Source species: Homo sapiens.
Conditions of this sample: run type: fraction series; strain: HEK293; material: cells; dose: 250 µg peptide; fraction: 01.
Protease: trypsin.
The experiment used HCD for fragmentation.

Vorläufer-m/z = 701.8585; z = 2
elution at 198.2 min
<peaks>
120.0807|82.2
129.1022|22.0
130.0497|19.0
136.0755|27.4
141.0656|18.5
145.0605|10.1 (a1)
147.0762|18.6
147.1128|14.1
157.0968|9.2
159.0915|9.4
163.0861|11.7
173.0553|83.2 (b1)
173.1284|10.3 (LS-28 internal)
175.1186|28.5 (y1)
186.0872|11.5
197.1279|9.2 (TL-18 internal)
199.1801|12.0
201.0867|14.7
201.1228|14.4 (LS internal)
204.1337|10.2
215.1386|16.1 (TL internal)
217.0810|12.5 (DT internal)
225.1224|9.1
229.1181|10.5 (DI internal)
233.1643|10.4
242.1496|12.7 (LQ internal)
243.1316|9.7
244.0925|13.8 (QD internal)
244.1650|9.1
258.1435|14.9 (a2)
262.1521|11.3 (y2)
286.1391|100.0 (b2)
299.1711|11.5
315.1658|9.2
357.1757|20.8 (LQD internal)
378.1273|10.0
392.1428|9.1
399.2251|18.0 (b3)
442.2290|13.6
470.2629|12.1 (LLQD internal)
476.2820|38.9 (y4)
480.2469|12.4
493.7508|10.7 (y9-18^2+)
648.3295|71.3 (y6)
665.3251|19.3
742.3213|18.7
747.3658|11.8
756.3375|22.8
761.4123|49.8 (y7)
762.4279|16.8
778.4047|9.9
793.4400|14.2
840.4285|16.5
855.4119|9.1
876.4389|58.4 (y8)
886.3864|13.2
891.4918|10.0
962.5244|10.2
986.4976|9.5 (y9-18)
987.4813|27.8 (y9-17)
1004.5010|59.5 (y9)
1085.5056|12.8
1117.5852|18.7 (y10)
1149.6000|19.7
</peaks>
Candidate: [+43.0058]-ELLQDIGDTLSR
Confidence in the match: high, 99%
Molecular formula: C58H99N17O23; Precursor error: -5.4 ppm; Bonds covered: 9 of 11; Protein match: Zinc finger protein RFP (TRIM27, P14373); Position in protein: 246-257; Protein's organism: Homo sapiens; Residues the ladder does not order: G7-D8, T9-L10